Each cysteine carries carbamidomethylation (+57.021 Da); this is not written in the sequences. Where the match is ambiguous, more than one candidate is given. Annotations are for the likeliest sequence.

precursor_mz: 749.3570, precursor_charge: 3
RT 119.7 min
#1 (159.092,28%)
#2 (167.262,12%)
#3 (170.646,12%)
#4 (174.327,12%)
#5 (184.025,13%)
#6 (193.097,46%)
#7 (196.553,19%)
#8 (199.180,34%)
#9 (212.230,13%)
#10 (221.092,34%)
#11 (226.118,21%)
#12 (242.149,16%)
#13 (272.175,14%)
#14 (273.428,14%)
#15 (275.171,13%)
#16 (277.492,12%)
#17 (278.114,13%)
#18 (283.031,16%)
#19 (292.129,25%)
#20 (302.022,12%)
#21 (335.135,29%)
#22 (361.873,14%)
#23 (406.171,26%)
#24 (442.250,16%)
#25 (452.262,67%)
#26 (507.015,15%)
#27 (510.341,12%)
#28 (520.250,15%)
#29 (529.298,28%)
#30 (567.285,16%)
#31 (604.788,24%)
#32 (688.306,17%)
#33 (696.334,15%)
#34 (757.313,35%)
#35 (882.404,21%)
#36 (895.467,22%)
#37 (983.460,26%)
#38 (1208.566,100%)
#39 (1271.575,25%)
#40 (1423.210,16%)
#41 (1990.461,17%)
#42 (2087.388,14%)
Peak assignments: Imm-W at 159.092; a2 at 193.097; b2 at 221.092; internal PQ at 226.118; internal GAI at 242.149; internal NY at 278.114; internal YGA at 292.129; internal NYG at 335.135; internal NYGA at 406.171; y4 at 452.262; b4 at 520.250; y5 at 567.285; y10 2+ at 604.788; y6 at 696.334; internal PQTWED at 757.313; y7 at 882.404; y8 at 983.460; y10 at 1208.566
Peptide: GYIWNYGAIPQTWEDPAHK - 90%
Mods: none; Elemental formula: C106H144N26O29; Intensity explained: 59%; Protein match: inorganic diphosphatase (PPA1, A0A671XX14); Protein's organism: Sparus aurata; Stretches of unproven order: G1-Y2, I3-W4, N5-I9, P10-Q11, P16-K19

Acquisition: This one is from Sparus aurata. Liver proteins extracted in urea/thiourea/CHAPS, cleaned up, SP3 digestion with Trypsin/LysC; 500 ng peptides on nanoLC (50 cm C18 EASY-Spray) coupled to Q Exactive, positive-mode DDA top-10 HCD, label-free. Conditions of this sample: material: liver; trial: net handling; time: 45 days. Peptides were generated by digestion with trypsin. Spectra from Q Exactive.